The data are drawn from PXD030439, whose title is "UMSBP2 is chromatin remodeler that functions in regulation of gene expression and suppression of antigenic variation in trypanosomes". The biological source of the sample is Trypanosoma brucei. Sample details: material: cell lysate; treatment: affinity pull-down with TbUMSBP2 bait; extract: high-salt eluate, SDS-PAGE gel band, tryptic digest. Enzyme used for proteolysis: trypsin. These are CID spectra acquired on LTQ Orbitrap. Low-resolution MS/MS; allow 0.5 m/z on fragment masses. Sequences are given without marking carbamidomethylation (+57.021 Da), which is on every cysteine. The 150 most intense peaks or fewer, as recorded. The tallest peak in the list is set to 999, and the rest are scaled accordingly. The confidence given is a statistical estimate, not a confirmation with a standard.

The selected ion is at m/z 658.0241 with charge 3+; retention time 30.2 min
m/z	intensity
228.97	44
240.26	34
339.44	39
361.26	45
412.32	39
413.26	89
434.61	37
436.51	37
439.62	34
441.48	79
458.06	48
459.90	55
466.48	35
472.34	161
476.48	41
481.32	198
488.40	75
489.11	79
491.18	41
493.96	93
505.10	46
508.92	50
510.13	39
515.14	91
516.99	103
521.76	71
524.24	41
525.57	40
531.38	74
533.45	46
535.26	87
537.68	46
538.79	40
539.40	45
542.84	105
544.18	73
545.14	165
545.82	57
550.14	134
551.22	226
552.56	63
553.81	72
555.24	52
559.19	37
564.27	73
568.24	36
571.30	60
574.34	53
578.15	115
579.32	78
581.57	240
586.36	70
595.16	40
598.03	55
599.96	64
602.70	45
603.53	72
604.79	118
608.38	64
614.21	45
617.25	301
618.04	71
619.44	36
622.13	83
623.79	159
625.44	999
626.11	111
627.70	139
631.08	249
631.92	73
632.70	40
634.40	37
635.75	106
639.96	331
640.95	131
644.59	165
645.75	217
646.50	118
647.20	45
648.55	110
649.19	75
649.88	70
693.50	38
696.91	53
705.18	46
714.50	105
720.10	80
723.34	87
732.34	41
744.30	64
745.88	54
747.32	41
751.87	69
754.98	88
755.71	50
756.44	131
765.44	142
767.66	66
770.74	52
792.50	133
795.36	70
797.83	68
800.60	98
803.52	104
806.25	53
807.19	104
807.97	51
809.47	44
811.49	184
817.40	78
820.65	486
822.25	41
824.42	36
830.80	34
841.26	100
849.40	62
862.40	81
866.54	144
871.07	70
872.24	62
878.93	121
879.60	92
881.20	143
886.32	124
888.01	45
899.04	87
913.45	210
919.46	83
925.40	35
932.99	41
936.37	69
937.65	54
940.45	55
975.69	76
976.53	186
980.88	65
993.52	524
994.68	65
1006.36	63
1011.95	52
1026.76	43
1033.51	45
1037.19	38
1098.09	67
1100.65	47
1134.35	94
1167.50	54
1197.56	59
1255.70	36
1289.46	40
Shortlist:
1. LGAHSVVTTLGGNGYVIGEK | 99%
Mods: none | Elemental formula: C87H142N24O28 | Monoisotopic mass: 1971.0425 Da | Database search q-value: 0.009 | Protein's organism: Trypanosoma brucei | Neutral mass: 1971.050 Da
Peak annotations:
| m/z | ion |
|---|---|
| 993.52 | y10 |
| 820.65 | b17^2 |
| 913.45 | b19^2 |
| 481.32 | b10-H2O^2 |
| 976.53 | y10-NH3 |
| 811.49 | b17-H2O^2 |
| 765.44 | y7 or b8 |
| 604.79 | y12^2 or b13^2 |
| 714.50 | b15^2 |
| 879.60 | y8 |
| 754.98 | b16-H2O^2 |
| 919.46 | y9-NH3 |
| 862.40 | y8-NH3 |
| 994.68 | y10 13C |
| 361.26 | b4-H2O |